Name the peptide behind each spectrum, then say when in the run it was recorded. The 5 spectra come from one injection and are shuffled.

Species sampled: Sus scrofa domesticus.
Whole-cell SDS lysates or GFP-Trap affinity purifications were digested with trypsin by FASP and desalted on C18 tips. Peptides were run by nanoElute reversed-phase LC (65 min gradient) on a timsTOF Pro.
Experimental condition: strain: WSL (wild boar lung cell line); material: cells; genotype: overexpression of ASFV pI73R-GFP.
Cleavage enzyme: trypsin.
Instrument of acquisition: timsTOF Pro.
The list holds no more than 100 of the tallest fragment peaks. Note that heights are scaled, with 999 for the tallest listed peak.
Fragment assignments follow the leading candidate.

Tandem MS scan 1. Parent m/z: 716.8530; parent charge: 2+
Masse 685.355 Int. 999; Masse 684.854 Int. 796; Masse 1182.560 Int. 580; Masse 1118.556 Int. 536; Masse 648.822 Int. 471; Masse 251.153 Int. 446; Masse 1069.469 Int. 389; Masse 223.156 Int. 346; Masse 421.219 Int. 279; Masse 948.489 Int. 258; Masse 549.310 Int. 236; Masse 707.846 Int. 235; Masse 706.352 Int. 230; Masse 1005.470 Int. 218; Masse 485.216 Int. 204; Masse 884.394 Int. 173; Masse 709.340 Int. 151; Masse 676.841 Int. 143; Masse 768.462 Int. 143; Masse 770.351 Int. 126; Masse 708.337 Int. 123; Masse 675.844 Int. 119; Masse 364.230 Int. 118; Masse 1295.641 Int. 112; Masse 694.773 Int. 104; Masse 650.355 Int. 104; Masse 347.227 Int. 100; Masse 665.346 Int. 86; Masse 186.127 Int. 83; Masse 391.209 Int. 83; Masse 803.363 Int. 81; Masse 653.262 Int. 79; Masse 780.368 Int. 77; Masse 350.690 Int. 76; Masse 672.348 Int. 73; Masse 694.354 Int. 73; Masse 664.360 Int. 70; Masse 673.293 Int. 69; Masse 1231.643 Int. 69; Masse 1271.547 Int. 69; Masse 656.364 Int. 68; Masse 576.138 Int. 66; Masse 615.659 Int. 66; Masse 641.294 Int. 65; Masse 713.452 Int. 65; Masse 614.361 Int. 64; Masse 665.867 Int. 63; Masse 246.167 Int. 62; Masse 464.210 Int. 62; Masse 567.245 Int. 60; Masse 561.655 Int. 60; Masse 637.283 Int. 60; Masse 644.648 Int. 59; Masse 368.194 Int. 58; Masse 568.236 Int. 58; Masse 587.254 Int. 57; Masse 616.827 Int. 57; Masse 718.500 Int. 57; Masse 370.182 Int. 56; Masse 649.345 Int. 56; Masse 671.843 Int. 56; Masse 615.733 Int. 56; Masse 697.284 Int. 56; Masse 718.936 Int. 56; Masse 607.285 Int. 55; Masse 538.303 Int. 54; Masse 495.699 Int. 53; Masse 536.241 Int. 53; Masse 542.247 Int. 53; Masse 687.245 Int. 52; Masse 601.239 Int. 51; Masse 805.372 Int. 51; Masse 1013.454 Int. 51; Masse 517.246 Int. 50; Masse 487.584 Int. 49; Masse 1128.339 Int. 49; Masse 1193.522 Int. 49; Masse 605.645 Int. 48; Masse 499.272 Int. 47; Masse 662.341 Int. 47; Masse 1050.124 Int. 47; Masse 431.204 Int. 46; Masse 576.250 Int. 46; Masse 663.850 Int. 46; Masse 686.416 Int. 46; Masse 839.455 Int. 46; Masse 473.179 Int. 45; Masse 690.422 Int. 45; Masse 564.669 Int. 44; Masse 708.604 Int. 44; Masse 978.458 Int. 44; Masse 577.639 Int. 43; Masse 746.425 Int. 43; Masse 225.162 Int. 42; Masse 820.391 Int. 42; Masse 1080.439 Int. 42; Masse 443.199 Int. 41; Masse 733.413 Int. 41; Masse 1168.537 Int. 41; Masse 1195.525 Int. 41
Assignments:
223.156,a2
251.153,b2
364.230,b3
421.219,y3-64
485.216,y3
549.310,b5
607.285,y5-64
653.262,y5-18
684.854,precursor-64^2
685.355,precursor-64^2 M+1
706.352,y6-64
707.846,precursor-18^2
708.337,precursor-17^2
770.351,y6
820.391,y7-64
884.394,y7
948.489,b9
1005.470,y9-64
1069.469,y9
1118.556,y10-64
1182.560,y10
1231.643,y11-64
1295.641,y11
Call: HILGQNVADYM(ox)R
Chance of being right: 0.99
Retention time: 20.5 min

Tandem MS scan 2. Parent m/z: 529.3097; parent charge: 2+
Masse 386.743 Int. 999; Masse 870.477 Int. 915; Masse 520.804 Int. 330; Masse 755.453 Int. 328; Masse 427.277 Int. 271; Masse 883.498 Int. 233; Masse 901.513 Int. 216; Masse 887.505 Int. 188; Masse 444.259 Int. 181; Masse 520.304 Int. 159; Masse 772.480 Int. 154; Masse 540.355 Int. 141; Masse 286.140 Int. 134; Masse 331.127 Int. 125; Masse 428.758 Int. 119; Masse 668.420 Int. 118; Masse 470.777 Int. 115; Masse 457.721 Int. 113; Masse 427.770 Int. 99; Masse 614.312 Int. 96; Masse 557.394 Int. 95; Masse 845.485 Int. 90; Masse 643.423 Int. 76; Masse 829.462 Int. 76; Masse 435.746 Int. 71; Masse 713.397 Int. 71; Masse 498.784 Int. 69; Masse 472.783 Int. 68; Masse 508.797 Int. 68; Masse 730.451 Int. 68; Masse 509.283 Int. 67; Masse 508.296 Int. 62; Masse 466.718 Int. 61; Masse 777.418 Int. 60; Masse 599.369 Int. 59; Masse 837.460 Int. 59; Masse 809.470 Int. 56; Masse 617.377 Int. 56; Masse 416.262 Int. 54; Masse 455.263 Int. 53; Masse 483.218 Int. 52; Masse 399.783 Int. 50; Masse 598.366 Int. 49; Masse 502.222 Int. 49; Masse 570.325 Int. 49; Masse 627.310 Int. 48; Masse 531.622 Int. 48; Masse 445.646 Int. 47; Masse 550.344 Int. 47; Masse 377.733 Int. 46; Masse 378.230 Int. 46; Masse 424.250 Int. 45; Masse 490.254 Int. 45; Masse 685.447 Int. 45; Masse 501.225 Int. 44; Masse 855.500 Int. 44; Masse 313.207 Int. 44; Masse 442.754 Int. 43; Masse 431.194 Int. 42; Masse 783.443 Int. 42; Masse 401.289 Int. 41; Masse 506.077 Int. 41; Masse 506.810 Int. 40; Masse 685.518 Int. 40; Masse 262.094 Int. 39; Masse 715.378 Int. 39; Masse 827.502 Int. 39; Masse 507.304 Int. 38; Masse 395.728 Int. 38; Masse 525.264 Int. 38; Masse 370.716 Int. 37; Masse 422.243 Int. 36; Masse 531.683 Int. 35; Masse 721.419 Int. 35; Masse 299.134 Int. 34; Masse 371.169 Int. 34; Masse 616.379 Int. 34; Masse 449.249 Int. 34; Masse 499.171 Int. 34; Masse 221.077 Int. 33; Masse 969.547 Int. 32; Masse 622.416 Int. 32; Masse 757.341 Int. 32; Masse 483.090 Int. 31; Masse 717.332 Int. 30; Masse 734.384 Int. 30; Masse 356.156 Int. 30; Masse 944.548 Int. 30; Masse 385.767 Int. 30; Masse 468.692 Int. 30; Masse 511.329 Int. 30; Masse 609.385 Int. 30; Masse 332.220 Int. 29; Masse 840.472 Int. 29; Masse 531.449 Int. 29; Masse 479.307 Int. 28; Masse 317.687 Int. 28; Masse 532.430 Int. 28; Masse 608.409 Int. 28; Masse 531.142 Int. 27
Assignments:
286.140,b3
313.207,y2-18
331.127,int. DSQ
377.733,y6-18^2
378.230,y6-17^2
386.743,y6^2
427.277,y3-17
435.746,y7-17^2
444.259,y7^2
483.218,b5-18
501.225,b5
520.304,precursor-18^2
557.394,y4
614.312,b6
668.420,y5-17
685.447,y5
755.453,y6-17
772.480,y6
855.500,a8
870.477,y7-17
883.498,b8
887.505,y7
969.547,y8-17
Call: AVDSQILRR
Chance of being right: 0.99
Retention time: 15.1 min

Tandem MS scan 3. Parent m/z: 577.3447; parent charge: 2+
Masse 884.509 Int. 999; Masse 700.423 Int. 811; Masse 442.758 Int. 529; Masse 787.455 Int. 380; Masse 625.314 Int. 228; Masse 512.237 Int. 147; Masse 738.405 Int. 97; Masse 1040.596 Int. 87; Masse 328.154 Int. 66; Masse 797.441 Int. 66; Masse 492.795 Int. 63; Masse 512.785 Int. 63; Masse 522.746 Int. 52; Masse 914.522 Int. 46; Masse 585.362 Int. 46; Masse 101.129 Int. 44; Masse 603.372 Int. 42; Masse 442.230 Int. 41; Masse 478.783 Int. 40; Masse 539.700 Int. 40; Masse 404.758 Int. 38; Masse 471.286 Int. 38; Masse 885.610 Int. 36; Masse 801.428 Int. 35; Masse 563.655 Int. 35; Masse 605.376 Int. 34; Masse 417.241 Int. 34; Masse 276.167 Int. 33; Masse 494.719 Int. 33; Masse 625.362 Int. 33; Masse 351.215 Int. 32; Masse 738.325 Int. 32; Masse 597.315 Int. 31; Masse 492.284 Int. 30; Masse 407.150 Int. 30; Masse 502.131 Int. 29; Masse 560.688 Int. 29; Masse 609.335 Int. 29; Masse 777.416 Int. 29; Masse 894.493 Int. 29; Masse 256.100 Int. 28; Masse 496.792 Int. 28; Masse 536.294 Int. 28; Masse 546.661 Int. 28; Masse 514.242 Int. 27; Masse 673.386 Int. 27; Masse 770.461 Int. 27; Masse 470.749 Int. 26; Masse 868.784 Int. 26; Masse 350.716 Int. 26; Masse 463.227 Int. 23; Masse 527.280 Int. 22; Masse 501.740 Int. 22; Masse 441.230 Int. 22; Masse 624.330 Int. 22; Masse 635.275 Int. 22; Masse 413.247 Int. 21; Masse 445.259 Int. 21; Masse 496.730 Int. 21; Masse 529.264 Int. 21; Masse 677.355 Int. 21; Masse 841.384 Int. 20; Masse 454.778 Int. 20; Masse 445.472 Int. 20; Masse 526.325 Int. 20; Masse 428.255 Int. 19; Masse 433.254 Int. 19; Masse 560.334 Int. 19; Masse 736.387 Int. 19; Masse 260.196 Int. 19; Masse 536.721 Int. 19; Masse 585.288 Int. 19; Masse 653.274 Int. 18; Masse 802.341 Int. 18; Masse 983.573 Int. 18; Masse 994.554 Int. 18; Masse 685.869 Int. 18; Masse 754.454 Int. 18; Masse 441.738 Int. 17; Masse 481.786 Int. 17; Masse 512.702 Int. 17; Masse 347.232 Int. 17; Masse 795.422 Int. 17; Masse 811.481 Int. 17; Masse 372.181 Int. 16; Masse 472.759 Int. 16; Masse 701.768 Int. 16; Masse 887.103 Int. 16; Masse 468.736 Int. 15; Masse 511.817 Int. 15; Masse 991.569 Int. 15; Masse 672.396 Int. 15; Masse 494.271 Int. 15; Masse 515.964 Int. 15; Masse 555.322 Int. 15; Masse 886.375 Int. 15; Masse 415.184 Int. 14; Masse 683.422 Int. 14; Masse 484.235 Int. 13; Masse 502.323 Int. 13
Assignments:
260.196,y2
350.716,y6^2
415.184,int. SPTE
441.230,int. PTEI
442.758,y8^2
502.323,y4
512.237,int. PSPTE
585.362,y5-18
603.372,y5
700.423,y6
787.455,y7
884.509,y8
894.493,b9
983.573,y9
1040.596,y10
Call: IGVPSPTEIIK
Chance of being right: 0.99
Retention time: 35.9 min

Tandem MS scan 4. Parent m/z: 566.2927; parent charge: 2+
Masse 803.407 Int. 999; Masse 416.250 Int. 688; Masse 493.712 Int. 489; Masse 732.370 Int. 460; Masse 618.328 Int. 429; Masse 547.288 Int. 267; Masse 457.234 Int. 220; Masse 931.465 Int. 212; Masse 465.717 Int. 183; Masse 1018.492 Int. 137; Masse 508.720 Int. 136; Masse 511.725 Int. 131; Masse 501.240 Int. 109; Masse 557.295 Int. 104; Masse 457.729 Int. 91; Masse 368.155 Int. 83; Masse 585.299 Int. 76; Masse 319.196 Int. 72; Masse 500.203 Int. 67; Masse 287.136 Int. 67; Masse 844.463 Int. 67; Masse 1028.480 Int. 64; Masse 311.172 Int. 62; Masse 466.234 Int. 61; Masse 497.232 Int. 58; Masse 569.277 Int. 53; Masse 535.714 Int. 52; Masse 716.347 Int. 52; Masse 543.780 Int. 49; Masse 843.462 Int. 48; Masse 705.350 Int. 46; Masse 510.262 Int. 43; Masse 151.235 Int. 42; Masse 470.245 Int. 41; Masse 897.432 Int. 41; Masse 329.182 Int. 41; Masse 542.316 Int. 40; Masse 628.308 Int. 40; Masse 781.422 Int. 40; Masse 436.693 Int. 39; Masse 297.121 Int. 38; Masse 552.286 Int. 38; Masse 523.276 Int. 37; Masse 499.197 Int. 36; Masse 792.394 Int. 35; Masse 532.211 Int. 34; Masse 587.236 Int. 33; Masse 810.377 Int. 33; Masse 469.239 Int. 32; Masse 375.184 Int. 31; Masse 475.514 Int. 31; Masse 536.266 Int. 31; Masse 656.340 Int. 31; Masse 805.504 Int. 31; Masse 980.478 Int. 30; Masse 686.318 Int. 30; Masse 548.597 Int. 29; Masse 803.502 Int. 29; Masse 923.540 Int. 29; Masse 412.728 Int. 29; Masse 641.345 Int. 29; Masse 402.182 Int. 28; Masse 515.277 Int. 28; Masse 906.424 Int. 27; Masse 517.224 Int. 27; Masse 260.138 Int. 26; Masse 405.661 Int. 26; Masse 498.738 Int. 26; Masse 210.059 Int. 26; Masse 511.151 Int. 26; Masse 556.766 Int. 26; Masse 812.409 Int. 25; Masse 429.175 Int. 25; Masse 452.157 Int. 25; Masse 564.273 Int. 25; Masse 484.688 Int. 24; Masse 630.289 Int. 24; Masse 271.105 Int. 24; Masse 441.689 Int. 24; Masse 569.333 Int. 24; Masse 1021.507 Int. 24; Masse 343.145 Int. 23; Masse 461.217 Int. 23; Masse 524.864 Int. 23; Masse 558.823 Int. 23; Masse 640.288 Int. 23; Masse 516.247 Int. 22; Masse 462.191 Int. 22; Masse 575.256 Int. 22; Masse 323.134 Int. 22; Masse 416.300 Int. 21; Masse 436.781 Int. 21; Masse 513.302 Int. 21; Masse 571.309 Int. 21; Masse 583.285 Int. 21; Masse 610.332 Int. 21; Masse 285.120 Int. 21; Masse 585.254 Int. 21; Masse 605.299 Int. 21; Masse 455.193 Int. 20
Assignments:
287.136,int. SQA
311.172,b3-18
319.196,y3
329.182,b3
416.250,y4
457.234,y9-18^2
466.234,y9^2
497.232,b5-17
501.240,y10-17^2
547.288,y5
585.299,b6
618.328,y6
732.370,y7
803.407,y8
931.465,y9
1018.492,y10
Call: LSQANAMPATK
Chance of being right: 0.99
Retention time: 13.9 min

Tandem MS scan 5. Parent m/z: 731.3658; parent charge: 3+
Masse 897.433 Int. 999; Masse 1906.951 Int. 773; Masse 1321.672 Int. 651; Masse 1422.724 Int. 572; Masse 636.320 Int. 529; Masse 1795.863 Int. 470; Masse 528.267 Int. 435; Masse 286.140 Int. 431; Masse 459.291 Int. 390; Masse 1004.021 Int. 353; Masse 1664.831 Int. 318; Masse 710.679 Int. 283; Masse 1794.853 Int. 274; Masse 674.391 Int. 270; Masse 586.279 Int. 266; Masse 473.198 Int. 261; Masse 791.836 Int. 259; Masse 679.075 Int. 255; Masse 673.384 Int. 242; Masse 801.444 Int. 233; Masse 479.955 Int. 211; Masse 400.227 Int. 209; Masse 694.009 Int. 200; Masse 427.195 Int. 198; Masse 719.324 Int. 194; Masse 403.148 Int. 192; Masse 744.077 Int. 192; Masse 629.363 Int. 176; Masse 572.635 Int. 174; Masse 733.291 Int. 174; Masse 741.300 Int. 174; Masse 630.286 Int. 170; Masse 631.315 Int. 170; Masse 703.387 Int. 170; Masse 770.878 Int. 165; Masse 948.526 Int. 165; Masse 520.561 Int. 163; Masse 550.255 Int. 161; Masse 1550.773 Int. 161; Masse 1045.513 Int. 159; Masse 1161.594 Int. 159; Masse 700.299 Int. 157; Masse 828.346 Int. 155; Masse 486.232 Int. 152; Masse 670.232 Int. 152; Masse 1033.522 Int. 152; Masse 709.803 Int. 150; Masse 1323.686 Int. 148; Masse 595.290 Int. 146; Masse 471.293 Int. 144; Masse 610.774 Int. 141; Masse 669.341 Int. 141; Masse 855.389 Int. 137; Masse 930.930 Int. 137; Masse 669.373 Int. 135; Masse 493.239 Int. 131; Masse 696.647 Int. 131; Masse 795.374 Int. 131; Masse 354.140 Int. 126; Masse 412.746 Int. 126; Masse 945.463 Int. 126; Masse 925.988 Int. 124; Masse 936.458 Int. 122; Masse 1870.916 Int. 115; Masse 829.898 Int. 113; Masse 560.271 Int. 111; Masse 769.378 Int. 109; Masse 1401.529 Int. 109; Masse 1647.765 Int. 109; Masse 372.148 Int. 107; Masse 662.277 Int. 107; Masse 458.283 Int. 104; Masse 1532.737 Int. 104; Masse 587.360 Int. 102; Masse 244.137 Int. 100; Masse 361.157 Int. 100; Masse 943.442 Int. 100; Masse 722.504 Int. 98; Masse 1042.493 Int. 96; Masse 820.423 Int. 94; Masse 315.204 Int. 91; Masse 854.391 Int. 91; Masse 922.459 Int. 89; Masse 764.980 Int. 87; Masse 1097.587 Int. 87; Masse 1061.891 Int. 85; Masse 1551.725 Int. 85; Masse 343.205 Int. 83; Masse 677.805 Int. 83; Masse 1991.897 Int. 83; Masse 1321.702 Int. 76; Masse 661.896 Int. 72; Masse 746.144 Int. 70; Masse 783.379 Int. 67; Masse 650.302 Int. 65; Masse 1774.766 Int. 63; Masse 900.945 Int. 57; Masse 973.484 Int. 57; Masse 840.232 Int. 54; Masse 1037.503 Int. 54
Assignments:
286.140,b3
315.204,int. VSK
354.140,int. ENQ-18
372.148,int. ENQ
459.291,y4
473.198,int. ENQT
528.267,b5
636.320,y16^3
669.341,y17^3
673.384,y6
801.444,y7
854.391,b8-17
897.433,y15^2
945.463,y16-17^2
948.526,y8
1321.672,y11
1422.724,y12
1550.773,y13
1664.831,y14
1906.951,y16
Call: DAVLENQTPEFFQDVSKPK
Chance of being right: 0.99
Retention time: 38.3 min